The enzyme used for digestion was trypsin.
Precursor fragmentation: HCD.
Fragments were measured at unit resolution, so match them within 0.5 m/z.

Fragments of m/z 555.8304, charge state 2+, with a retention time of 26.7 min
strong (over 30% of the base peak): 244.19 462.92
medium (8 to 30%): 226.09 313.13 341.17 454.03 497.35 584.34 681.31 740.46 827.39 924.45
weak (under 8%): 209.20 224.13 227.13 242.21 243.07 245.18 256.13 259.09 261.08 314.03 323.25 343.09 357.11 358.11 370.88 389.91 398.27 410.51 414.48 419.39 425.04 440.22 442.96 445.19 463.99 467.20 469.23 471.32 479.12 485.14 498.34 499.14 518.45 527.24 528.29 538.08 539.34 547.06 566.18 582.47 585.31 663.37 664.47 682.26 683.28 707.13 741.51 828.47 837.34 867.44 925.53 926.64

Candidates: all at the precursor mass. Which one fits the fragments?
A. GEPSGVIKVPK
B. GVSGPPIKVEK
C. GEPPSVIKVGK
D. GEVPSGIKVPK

The answer is GEPSGVIKVPK, option A. A count of matched b and y ions gives 13 for A, 5 for B, 6 for C and 8 for D.

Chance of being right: 99%
Annotated peaks:
y2-H2O	226.09
y2	244.19
y9-H2O++ or y4-NH3	454.03
y9++	462.92
y4	471.32
b6	527.24
y5	584.34
y5 isotope	585.31
y7	740.46
y7 isotope	741.51
y8	827.39
y8 isotope	828.47
b9	867.44
y9	924.45
y9 isotope	925.53